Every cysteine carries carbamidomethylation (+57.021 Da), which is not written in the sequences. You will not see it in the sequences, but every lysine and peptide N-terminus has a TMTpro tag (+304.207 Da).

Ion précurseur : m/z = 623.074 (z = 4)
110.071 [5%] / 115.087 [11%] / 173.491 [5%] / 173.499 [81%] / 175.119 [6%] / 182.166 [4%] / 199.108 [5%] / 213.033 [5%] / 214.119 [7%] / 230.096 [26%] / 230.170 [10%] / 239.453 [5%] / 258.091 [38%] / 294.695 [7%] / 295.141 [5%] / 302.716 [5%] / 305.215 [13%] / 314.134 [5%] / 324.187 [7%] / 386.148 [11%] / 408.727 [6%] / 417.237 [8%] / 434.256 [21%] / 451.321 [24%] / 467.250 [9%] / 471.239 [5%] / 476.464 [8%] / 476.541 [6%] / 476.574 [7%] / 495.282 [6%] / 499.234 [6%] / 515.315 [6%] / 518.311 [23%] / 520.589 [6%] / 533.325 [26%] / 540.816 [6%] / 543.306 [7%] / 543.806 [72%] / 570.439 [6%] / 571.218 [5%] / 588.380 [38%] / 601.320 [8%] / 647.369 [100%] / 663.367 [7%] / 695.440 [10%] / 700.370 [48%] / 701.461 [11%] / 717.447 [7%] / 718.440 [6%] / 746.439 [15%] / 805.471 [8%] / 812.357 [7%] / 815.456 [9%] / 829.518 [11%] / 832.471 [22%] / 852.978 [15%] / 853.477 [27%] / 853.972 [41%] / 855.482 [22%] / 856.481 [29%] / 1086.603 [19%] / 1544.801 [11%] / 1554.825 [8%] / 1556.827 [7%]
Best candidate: EVNVSPCPTDPCQLHK, probability 99%
PTMs: only the fixed ones
Chemical formula: C94[13C]14H175N25[15N]4O33S2
Cleavages seen: 13 of 15
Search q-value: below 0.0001
Protein match: NPC intracellular cholesterol transporter 2 (Npc2, Q9Z0J0)
Species: Mus musculus
Observed mass: 2488.267 Da
Order taken from the database: S5-P6, P8-T9
Peaks accounted for: 451.321 [y1]; 588.380 [y2]; 294.695 [y2++]; 701.461 [y3]; 829.518 [y4]; 495.282 [y5++]; 1086.603 [y6]; 543.806 [y6++]; 601.320 [y7++]; 700.370 [y9++]; 467.250 [y9+++]; 520.589 [y10+++]; 434.256 [b1]; 533.325 [b2]; 647.369 [b3]; 746.439 [b4]; 515.315 [b2-H2O]; 815.456 [b5-H2O]; 718.440 [a4]; 199.108 [internal-PT]; 214.119 [internal-VN]; 230.096 [internal-PC-CO]; 258.091 [internal-PC]; 314.134 [internal-PTD]; 386.148 [internal-PCQ]; 499.234 [internal-PCQL]; 571.218 [internal-PCPTD]; 110.071 [Imm-H]; 305.215 [whole tag]

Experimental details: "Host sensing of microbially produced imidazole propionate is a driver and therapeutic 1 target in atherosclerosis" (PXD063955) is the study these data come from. The analysed material came from Mus musculus. Digestion was done with trypsin. Instrument = Orbitrap Fusion; fragmentation = HCD.